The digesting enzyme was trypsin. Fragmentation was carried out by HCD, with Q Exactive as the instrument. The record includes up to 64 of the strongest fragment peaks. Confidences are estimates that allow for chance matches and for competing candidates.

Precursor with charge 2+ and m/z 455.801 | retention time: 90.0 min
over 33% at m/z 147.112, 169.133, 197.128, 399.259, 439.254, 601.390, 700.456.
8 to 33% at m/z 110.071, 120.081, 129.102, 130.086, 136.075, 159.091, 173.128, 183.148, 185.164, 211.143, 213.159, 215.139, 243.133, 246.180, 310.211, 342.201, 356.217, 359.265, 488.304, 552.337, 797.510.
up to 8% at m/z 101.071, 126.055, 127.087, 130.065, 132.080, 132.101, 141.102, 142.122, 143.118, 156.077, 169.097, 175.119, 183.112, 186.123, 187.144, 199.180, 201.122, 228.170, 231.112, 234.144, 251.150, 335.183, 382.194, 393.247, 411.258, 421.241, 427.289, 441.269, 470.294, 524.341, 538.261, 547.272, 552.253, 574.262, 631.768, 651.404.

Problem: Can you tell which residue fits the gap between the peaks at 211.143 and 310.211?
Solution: Here the gap is 99.068, a match for valine (V) with its residue mass of 99.068.

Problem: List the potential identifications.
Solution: LPVLEIVK
Assignment confidence: almost certain
Also possible: none close

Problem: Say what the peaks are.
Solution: 147.112 y1 | 246.180 y2 | 359.265 y3 | 488.304 y4 | 601.390 y5 | 700.456 y6 | 797.510 y7 | 399.259 y7^2 | 211.143 b2 | 310.211 b3 | 552.337 b5 | 129.102 y1-H2O | 130.086 y1-NH3 | 228.170 y2-H2O | 470.294 y4-H2O | 183.148 a2 | 524.341 a5 | 169.133 int(PV-CO) | 185.164 int(VL-CO) | 197.128 int(PV) | 213.159 int(VL) | 215.139 int(LE-CO) | 243.133 int(LE) | 342.201 int(VLE) | 356.217 int(LEI) | 439.254 int(PVLE) | 651.404 int(PVLEIV)